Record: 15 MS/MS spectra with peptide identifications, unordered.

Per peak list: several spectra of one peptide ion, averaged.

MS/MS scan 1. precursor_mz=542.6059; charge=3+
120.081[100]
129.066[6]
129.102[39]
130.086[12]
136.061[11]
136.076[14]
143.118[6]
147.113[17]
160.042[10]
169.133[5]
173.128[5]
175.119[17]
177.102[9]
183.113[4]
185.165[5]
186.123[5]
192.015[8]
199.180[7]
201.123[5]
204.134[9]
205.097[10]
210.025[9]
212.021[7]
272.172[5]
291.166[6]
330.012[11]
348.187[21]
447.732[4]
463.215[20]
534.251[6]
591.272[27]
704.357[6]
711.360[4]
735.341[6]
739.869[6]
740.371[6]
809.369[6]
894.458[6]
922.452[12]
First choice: FGGGNRYGLIGAN[Deamidated]GSGK (0.99)
Bonds covered: 11 of 16
Peak assignments: 120.081 immonium F; 129.066 internal GA; 129.102 y1-18; 130.086 y1-17; 136.076 immonium Y; 147.113 y1; 177.102 a2; 186.123 y2-18; 204.134 y2; 205.097 b2; 291.166 y3; 348.187 y4; 463.215 y5; 534.251 y6; 591.272 y7; 704.357 y8; 711.360 y15(2+); 739.869 y16(2+); 740.371 y16(2+) 13C; 809.369 b8; 894.458 a9; 922.452 b9

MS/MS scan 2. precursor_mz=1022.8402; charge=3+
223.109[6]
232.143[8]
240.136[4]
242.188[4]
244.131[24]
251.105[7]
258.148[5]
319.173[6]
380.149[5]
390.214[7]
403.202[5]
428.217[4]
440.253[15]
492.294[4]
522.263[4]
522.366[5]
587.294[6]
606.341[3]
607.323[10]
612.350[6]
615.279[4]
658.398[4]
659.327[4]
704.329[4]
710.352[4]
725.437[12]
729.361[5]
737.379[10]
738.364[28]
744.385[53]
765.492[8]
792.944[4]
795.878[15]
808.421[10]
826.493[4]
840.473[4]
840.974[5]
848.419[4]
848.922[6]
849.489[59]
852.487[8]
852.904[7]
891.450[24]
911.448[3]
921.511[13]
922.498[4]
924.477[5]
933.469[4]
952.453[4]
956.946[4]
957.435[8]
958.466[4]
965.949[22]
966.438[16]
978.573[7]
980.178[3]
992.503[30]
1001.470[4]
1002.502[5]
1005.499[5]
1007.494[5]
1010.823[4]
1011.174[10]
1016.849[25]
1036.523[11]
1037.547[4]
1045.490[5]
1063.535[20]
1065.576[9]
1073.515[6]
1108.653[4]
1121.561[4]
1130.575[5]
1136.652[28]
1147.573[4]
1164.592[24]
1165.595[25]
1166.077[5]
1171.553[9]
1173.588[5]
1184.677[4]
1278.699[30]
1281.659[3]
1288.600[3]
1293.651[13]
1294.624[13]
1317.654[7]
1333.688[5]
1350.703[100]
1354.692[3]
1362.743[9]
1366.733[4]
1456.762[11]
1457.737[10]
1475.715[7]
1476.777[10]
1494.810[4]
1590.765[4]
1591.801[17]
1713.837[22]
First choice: EVLNRIPGVSAPENN[Deamidated]GTGSHDLAMNFGIR (0.99)
Bonds covered: 17 of 28
Peak assignments: 240.136 internal VSA-18; 244.131 internal GVS; 258.148 internal VSA; 440.253 b8(2+); 492.294 y4; 587.294 y10(2+); 606.341 y5; 612.350 b5; 659.327 y12(2+); 725.437 b6; 729.361 y14-18(2+); 737.379 y6; 738.364 y14(2+); 795.878 y15(2+); 808.421 y7; 852.904 y16(2+); 921.511 y8; 956.946 y18-18(2+); 957.435 y18-17(2+); 965.949 y18(2+); 966.438 y18(2+) 13C; 978.573 b9; 1001.470 y19(2+); 1007.494 b20-17(2+); 1016.849 precursor-18(3+); 1036.523 y9; 1073.515 b21(2+); 1108.653 a11; 1121.561 b22-17(2+); 1136.652 b11; 1165.595 b23(2+); 1171.553 y23(2+); 1173.588 y10; 1317.654 y12; 1362.743 b13; 1457.737 y14-18; 1475.715 y14; 1476.777 b14; 1590.765 y15; 1591.801 b15

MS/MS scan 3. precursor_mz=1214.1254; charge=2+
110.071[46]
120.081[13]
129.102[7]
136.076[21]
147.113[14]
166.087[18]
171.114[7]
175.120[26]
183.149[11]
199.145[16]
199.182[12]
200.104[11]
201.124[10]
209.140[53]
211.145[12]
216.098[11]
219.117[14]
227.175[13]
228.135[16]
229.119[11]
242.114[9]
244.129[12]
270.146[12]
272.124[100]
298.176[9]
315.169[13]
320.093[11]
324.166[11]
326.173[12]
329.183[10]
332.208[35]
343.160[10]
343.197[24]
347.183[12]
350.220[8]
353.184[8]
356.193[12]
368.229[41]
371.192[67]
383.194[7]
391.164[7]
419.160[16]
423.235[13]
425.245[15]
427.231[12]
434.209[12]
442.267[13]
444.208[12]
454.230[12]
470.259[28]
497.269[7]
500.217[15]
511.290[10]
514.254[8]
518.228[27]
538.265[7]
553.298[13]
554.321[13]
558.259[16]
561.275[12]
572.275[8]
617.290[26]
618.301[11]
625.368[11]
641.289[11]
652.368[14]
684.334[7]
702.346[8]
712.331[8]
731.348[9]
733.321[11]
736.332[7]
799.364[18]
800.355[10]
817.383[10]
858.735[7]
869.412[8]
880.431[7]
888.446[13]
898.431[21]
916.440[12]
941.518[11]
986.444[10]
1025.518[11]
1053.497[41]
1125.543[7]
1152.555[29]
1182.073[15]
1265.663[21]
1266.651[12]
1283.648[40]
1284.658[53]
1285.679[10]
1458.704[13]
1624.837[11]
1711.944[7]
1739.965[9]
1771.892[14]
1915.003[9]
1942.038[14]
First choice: GDVVVM[Oxidation]VSGALVPSGTTN[Deamidated]TASVHVL (0.90)
Bonds covered: 10 of 24
Peak assignments: 110.071 immonium H; 216.098 internal SGA; 242.114 internal PSG; 244.129 a3; 272.124 b3; 315.169 internal VSGA; 324.166 internal SVH; 329.183 internal SGAL; 343.160 internal PSGT; 343.197 a4; 350.220 y3-18; 353.184 b4-18; 368.229 y3; 371.192 b4; 391.164 internal M[Oxidation]VSG; 423.235 internal SVHV; 442.267 a5; 444.208 internal PSGTT; 470.259 b5; 553.298 b6-64; 554.321 y5; 617.290 b6; 618.301 b6 13C; 625.368 y6; 652.368 b7-64; 1025.518 y10-18; 1266.651 y13-18; 1284.658 y13; 1285.679 y13 13C; 1624.837 y17; 1711.944 y18

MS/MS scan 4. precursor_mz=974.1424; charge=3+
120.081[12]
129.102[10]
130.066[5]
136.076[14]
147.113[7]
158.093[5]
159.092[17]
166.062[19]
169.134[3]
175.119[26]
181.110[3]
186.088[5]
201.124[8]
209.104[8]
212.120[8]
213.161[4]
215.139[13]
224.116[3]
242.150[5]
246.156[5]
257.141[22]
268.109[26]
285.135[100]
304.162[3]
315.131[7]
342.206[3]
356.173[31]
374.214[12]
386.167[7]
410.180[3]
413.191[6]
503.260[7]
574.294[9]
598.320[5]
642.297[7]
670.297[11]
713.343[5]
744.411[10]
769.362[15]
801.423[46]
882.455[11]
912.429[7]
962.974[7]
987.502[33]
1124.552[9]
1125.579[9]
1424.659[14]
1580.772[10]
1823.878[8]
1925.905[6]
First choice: FHAGQEVLLTGWGVGEN[Deamidated]HWGGLAEQAR (0.99)
Bonds covered: 16 of 26
Peak assignments: 120.081 immonium F; 158.093 y1-17; 159.092 immonium W; 175.119 y1; 181.110 internal HA-28; 186.088 internal GQ; 209.104 internal HA; 213.161 internal VL; 215.139 internal LT; 242.150 internal GLA; 246.156 y2; 257.141 a2; 285.135 b2; 315.131 internal GQE; 342.206 internal EVL; 356.173 b3; 374.214 y3; 386.167 internal AGQE; 413.191 b4; 503.260 y4; 574.294 y5; 642.297 a6; 670.297 b6; 744.411 y7; 769.362 b7; 801.423 y8; 882.455 b8; 987.502 y9; 1124.552 y10; 1925.905 y18

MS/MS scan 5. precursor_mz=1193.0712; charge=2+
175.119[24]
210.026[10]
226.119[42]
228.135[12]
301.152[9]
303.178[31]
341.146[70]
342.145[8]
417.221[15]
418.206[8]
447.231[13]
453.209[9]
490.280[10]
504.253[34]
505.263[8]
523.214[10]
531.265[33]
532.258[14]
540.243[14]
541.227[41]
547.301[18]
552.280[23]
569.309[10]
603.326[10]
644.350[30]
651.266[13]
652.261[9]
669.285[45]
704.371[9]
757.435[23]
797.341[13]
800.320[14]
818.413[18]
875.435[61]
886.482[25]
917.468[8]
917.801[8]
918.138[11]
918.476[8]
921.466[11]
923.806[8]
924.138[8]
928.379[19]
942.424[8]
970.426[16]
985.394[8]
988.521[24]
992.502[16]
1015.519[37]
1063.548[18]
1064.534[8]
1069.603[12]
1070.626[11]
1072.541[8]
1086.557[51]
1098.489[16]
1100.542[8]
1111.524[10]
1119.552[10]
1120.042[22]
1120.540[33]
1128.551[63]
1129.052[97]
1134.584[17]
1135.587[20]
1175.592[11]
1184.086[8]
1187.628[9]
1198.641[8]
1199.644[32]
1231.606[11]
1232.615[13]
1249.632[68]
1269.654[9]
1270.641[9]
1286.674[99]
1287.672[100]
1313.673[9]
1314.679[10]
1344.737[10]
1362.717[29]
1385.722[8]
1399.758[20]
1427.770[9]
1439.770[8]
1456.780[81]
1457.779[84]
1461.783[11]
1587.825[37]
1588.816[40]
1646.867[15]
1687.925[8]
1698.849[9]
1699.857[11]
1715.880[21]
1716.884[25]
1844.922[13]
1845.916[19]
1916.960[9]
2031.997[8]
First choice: GAPQDAEQ[Deamidated]MGISLAEELLNNGAR (0.95)
Bonds covered: 19 of 22
Peak assignments: 175.119 y1; 226.119 b3; 228.135 internal LN; 303.178 y3; 341.146 internal PQD; 342.145 internal PQD 13C; 417.221 y4; 523.214 b6-17; 531.265 y5; 540.243 b6; 541.227 internal PQDAE; 644.350 y6; 652.261 b7-17; 669.285 b7; 757.435 y7; 886.482 y8; 1015.519 y9; 1086.557 y10; 1120.042 y21-18(2+); 1120.540 y21-17(2+); 1129.052 y21(2+); 1199.644 y11; 1269.654 y12-17; 1270.641 y12-17 13C; 1286.674 y12; 1287.672 y12 13C; 1399.758 y13; 1439.770 y14-17; 1456.780 y14; 1457.779 y14 13C; 1587.825 y15; 1588.816 y15 13C; 1698.849 y16-18; 1699.857 y16-18 13C; 1716.884 y16; 1845.916 y17; 1916.960 y18

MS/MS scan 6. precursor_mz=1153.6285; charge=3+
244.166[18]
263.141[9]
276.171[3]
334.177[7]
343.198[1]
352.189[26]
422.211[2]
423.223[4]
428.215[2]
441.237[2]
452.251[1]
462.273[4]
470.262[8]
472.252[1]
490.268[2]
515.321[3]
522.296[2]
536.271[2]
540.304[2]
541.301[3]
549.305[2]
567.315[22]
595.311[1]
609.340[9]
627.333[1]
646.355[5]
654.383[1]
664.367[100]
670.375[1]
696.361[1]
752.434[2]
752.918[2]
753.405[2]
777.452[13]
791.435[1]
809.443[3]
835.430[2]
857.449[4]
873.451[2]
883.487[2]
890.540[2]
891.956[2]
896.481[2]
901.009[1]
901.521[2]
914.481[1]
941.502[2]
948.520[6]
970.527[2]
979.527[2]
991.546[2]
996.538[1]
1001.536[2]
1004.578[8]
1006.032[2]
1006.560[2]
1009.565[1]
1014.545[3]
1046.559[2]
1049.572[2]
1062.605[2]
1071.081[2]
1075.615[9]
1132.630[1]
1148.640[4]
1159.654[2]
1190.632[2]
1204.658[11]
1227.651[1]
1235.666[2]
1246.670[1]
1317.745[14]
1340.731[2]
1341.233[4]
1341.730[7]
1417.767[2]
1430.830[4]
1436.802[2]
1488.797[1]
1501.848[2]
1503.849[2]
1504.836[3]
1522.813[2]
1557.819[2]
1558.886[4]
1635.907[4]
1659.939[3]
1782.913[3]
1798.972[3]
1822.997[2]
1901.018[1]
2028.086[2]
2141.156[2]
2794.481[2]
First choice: FKYGLPEITVSSLSLYTGAILEAN[Deamidated]LLPPPEPK (0.99)
Bonds covered: 19 of 31
Peak assignments: 244.166 y2; 276.171 b2; 334.177 internal YGL; 343.198 internal TGAI; 422.211 b3-17; 441.237 internal PEIT; 452.251 y4-18; 462.273 internal KYGL; 470.262 y4; 540.304 internal PEITV; 549.305 y5-18; 567.315 y5; 609.340 b5; 627.333 internal PEITVS; 646.355 y6-18; 664.367 y6; 752.918 b14-18(2+); 753.405 b14-17(2+); 777.452 y7; 809.443 b15-18(2+); 835.430 b7; 890.540 y8; 941.502 b17-18(2+); 948.520 b8; 1006.032 b19-17(2+); 1014.545 b19(2+); 1049.572 b9; 1071.081 b20(2+); 1148.640 b10; 1227.651 b23(2+); 1235.666 b11; 1341.730 b25(2+); 1417.767 b13-18; 1501.848 y29-18(2+); 1522.813 b14; 1635.907 b15; 1798.972 b16; 2028.086 b19; 2141.156 b20

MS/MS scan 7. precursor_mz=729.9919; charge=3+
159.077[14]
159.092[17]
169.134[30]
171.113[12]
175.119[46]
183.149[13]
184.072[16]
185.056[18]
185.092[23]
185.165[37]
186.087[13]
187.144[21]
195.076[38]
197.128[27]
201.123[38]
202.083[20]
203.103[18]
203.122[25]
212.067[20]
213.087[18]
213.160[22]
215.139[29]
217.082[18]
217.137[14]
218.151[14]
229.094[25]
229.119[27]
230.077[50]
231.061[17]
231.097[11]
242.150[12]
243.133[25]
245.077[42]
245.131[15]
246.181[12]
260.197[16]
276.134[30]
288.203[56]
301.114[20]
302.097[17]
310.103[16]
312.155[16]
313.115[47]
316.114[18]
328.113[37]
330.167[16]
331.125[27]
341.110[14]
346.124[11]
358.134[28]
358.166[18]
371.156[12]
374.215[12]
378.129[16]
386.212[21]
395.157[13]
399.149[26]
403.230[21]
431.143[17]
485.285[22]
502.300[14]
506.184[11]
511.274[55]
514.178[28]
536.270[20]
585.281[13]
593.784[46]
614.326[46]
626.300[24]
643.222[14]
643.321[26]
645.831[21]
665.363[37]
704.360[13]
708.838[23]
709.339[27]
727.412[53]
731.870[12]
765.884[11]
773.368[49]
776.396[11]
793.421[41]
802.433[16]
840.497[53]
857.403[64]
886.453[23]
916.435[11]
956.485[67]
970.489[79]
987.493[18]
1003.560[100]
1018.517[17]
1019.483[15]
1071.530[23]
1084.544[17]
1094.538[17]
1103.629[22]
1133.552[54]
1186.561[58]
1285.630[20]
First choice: E[Glu->pyro-Glu]TDADEIM[Oxidation]VN[Deamidated]GQIFDHQAR (0.99)
Bonds covered: 14 of 18
Peak assignments: 175.119 y1; 185.092 a2; 195.076 b2-18; 213.087 b2; 301.114 internal N[Deamidated]GQ; 302.097 internal DAD; 310.103 b3-18; 316.114 internal ADE; 328.113 b3; 358.166 internal DEI; 371.156 a4; 374.215 y3; 399.149 b4; 431.143 internal DADE; 511.274 y4; 514.178 b5; 536.270 y9(2+); 593.784 y10(2+); 626.300 y5; 643.222 b6; 643.321 y11(2+); 773.368 y6; 886.453 y7; 1071.530 y9; 1186.561 y10; 1285.630 y11

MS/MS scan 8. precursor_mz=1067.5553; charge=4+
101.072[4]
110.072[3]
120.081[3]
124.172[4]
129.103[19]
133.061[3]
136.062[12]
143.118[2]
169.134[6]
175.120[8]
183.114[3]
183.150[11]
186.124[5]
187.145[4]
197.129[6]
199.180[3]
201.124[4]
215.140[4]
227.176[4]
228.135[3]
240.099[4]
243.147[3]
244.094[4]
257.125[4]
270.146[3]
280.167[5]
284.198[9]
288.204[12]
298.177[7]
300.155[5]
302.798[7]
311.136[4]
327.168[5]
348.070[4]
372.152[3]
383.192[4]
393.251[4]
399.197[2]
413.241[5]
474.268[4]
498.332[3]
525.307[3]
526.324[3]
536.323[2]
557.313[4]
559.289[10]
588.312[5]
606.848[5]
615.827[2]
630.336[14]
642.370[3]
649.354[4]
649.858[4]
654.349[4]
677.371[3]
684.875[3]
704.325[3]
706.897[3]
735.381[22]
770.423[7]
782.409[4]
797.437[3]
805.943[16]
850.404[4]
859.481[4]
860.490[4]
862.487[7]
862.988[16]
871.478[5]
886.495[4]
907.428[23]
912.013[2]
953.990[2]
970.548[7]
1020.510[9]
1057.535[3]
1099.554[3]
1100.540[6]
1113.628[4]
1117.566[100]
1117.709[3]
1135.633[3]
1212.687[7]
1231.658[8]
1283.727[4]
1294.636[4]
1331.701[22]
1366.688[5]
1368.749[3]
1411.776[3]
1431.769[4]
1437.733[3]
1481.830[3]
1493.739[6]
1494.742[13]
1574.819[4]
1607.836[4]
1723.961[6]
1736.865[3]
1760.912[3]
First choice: GGKPPVNHVNIVAQQALPVTLN[Deamidated]EQ[Deamidated]GEGSVTLPIGDFNGELR (0.99)
Bonds covered: 22 of 40
Peak assignments: 101.072 immonium Q; 110.072 immonium H; 120.081 immonium F; 169.134 internal PV-28; 175.120 y1; 183.114 internal VT-18; 186.124 internal GK; 187.145 internal TL-28; 197.129 internal PV; 201.124 internal VT; 215.140 internal TL; 228.135 internal NI; 243.147 b3; 244.094 internal GEG; 257.125 internal QQ; 280.167 internal PVT-18; 284.198 internal IVA; 288.204 y2; 298.177 internal PVT; 300.155 internal GEL; 383.192 internal PIGD; 399.197 internal AQQA; 474.268 y4; 536.323 b6; 557.313 b11(2+); 559.289 y10(2+); 588.312 y5; 606.848 b12(2+); 615.827 y11(2+); 642.370 b13(2+); 735.381 y6; 770.423 b15(2+); 797.437 b16-17(2+); 805.943 b16(2+); 850.404 y7; 862.487 b17(2+); 886.495 b9; 907.428 y8; 1020.510 y9; 1099.554 y10-18; 1100.540 y10-17; 1113.628 b11; 1117.566 y10; 1212.687 b12; 1283.727 b13; 1331.701 y12; 1411.776 b14; 1574.819 y15; 1723.961 b17

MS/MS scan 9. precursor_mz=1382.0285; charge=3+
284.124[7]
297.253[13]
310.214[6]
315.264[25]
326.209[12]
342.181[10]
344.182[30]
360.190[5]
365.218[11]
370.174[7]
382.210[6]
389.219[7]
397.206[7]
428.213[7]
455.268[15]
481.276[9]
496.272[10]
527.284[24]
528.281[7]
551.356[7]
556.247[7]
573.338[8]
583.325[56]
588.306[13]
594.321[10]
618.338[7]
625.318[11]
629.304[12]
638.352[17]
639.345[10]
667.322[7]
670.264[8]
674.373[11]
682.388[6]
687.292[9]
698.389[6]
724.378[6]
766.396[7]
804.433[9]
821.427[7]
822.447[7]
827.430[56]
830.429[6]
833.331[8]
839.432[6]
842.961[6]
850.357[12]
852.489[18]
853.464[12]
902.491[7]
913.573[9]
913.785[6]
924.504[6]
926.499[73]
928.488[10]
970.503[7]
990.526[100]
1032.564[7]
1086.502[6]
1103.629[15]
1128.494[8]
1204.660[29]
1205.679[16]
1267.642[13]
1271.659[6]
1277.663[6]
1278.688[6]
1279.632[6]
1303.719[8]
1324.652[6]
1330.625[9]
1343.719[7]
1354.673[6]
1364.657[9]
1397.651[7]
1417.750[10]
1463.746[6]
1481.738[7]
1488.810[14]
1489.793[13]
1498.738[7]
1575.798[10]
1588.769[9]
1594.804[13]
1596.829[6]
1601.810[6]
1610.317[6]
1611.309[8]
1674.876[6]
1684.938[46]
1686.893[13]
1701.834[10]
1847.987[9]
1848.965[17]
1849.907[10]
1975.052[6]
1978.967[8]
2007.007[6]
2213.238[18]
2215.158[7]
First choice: FLQFMVSPAFQNAIPTGNWM[Oxidation]YPVANVTLPAGFEQLTK (0.90)
Bonds covered: 16 of 36
Peak assignments: 360.190 internal YPV; 370.174 internal PTGN; 382.210 internal PVAN; 389.219 b3; 481.276 internal PVANV; 556.247 internal PTGNW; 594.321 y11-17(2+); 618.338 y5; 629.304 internal PAFQNA; 667.322 b5; 766.396 b6; 804.433 y7-18; 822.447 y7; 842.961 y16(2+); 924.504 y17(2+); 990.526 y9; 1103.629 y10; 1204.660 y11; 1205.679 y11 13C; 1279.632 b11-17; 1303.719 y12; 1417.750 y13; 1463.746 b13-18; 1481.738 b13; 1488.810 y14; 1489.793 y14 13C; 1588.769 y29-18(2+); 1594.804 b14; 1674.876 b15-17; 1684.938 y16; 1847.987 y17; 1848.965 y17 13C; 1849.907 b17

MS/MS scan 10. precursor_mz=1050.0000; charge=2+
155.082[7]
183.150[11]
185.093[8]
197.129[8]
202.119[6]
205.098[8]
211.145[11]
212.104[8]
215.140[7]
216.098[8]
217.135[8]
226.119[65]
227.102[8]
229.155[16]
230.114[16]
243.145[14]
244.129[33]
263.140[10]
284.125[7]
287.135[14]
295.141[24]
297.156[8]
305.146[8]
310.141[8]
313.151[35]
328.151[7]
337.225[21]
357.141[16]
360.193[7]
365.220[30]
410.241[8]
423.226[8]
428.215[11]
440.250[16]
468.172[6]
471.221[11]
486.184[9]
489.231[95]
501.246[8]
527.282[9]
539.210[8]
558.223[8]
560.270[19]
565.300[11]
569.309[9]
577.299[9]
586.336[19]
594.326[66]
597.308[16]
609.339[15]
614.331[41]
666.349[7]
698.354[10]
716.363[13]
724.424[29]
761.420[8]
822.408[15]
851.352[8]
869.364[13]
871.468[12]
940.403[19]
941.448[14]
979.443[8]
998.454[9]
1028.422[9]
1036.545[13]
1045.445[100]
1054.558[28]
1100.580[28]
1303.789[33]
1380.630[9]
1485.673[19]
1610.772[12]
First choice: GFAPQLPETLPGSDEAPSQAS (0.90)
Bonds covered: 7 of 20
Peak assignments: 205.098 b2; 287.135 y3-18; 295.141 internal PSQ-18; 297.156 internal APQ; 305.146 y3; 310.141 internal PET-18; 313.151 internal PSQ; 328.151 internal PET; 357.141 internal PGSD; 410.241 internal APQL; 471.221 y5-18; 486.184 internal PGSDE; 489.231 y5; 501.246 b5; 560.270 y6; 565.300 internal PQLPE; 586.336 a6; 597.308 b6-17; 614.331 b6; 666.349 internal PQLPET; 1028.422 y11-17; 1036.545 b10-18; 1045.445 y11; 1054.558 b10; 1485.673 y15; 1610.772 b16

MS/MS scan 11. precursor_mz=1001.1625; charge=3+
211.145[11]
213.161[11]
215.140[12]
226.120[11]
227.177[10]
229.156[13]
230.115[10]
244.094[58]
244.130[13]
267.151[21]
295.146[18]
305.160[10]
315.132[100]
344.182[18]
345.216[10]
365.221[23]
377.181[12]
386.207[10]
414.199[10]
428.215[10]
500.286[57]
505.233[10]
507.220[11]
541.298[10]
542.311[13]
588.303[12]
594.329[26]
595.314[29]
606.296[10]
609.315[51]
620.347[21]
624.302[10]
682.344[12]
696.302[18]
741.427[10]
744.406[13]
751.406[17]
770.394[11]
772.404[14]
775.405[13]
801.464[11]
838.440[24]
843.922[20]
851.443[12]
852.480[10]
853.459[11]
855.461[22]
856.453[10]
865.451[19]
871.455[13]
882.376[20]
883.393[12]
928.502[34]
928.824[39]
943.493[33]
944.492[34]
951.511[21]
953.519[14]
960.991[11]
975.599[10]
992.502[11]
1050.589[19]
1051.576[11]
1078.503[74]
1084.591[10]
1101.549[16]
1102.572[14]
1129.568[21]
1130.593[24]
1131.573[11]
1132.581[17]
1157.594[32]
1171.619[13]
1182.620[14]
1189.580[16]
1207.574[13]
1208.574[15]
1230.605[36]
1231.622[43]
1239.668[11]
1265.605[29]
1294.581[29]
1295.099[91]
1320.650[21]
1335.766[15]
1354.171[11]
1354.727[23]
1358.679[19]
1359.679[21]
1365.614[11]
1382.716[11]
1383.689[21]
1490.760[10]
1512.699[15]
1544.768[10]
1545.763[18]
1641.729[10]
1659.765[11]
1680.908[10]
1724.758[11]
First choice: FFETVNPLKVGKEFASEPVWFGDSDR (0.90)
Bonds covered: 11 of 25
Peak assignments: 267.151 a2; 295.146 b2; 377.181 y3; 507.220 b4-18; 606.296 b5-18; 624.302 b5; 696.302 y6; 882.376 y7; 883.393 y7 13C; 1051.576 b19-18(2+); 1078.503 y9; 1132.581 y20(2+); 1189.580 y21(2+); 1230.605 y22-17(2+); 1294.581 y11; 1354.171 y24(2+); 1365.614 y12; 1512.699 y13; 1641.729 y14

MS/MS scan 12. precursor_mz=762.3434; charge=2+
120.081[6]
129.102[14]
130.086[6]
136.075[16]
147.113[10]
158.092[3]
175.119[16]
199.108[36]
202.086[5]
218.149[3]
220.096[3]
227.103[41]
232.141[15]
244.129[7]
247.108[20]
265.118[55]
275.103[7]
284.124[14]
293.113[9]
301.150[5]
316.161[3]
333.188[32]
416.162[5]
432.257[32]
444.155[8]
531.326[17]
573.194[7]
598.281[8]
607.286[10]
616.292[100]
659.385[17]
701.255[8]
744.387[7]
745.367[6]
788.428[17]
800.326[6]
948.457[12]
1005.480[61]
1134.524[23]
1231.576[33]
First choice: EYPEGC[Carbamidomethyl]EQVVTGR (0.99)
Bonds covered: 11 of 12
Peak assignments: 136.075 immonium Y; 158.092 y1-17; 175.119 y1; 199.108 internal PE-28; 227.103 internal PE; 232.141 y2; 265.118 a2; 275.103 b2-18; 284.124 internal PEG; 293.113 b2; 316.161 y3-17; 333.188 y3; 432.257 y4; 444.155 internal PEGC[Carbamidomethyl]; 531.326 y5; 573.194 internal PEGC[Carbamidomethyl]E; 607.286 y11-18(2+); 616.292 y11(2+); 659.385 y6; 701.255 internal PEGC[Carbamidomethyl]EQ; 788.428 y7; 948.457 y8; 1005.480 y9; 1134.524 y10; 1231.576 y11

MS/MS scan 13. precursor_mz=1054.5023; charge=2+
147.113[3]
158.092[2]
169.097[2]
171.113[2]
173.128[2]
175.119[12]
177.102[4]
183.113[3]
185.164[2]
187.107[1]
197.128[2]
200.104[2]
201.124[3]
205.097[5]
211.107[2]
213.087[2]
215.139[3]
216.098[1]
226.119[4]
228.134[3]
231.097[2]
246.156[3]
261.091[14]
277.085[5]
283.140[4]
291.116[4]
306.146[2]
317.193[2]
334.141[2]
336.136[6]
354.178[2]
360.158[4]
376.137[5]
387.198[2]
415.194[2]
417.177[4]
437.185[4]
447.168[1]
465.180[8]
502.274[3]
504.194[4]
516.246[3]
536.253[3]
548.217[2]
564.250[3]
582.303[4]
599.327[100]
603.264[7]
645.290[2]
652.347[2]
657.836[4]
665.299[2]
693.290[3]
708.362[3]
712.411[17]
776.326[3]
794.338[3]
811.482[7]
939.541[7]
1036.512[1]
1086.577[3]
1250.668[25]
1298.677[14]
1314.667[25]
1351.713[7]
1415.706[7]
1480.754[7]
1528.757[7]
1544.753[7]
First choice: GFMEVETPMM[Oxidation]QVIPGGAAAR (0.90); alternatively GFMEVETPM[Oxidation]MQVIPGGAAAR (0.10)
Bonds covered: 15 of 19
Peak assignments, assuming the first: 158.092 y1-17; 175.119 y1; 177.102 a2; 200.104 internal GAA; 205.097 b2; 213.087 internal ET-18; 228.134 internal QV; 231.097 internal ET; 246.156 y2; 261.091 internal ME; 283.140 internal PGGA; 317.193 y3; 336.136 b3; 354.178 internal PGGAA; 360.158 internal MEV; 376.137 internal PMM[Oxidation]; 437.185 a4; 447.168 b4-18; 465.180 b4; 502.274 y6; 504.194 internal PMM[Oxidation]Q; 536.253 a5; 564.250 b5; 582.303 y7-17; 599.327 y7; 603.264 internal PMM[Oxidation]QV; 657.836 y13(2+); 665.299 a6; 693.290 b6; 708.362 y14(2+); 712.411 y8; 776.326 b7-18; 794.338 b7; 811.482 y9; 939.541 y10; 1086.577 y11; 1250.668 y13-64; 1314.667 y13; 1351.713 y14-64; 1415.706 y14; 1480.754 y15-64; 1544.753 y15

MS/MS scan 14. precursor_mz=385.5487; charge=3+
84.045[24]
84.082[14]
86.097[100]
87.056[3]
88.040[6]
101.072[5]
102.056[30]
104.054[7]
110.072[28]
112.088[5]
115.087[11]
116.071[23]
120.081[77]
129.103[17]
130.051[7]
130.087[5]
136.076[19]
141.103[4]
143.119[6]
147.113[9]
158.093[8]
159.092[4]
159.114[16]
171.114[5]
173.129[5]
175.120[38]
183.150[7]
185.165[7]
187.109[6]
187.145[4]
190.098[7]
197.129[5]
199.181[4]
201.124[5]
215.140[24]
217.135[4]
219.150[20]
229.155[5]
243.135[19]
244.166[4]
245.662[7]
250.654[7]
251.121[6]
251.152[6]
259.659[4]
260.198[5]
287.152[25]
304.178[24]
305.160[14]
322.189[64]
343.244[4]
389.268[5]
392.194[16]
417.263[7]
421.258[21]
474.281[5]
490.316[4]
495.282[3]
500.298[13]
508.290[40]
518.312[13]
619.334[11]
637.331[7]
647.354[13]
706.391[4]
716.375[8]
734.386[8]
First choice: FRITESVFR (0.99)
Bonds covered: 7 of 8
Peak assignments: 84.045 immonium E-18; 86.097 immonium L/I; 102.056 immonium E; 112.088 immonium R-17; 120.081 immonium F; 158.093 y1-17; 159.114 internal SV-28; 175.120 y1; 187.109 internal SV; 187.145 internal IT-28; 197.129 internal IT-18; 215.140 internal IT; 250.654 b4-18(2+); 259.659 b4(2+); 287.152 b2-17; 304.178 b2; 305.160 y2-17; 322.189 y2; 389.268 a3; 417.263 b3; 421.258 y3; 490.316 a4; 495.282 y8-18(2+); 500.298 b4-18; 508.290 y4; 518.312 b4; 637.331 y5; 647.354 b5; 706.391 a6; 716.375 b6-18; 734.386 b6

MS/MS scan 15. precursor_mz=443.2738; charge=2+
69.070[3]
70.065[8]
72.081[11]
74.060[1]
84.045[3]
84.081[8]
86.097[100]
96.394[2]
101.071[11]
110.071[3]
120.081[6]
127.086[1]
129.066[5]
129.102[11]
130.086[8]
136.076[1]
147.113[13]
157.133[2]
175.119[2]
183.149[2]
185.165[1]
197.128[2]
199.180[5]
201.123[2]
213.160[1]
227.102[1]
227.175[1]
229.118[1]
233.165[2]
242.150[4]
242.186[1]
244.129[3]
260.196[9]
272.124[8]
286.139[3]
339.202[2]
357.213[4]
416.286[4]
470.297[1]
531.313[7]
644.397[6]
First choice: GAILN[Deamidated]GVIK (0.99)
Bonds covered: 6 of 8
Peak assignments: 72.081 immonium V; 84.081 immonium K-17; 86.097 immonium L/I; 101.071 a2; 129.066 b2; 129.102 y1-18; 130.086 y1-17; 147.113 y1; 185.165 internal VI-28; 199.180 internal IL-28; 201.123 internal LN[Deamidated]-28; 213.160 internal VI; 227.175 internal IL; 229.118 internal LN[Deamidated]; 242.150 b3; 242.186 y2-18; 260.196 y2; 272.124 internal N[Deamidated]GV; 286.139 internal LN[Deamidated]G; 416.286 y4; 531.313 y5; 644.397 y6

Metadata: Organism: Escherichia coli. MS/MS fragmentation: HCD.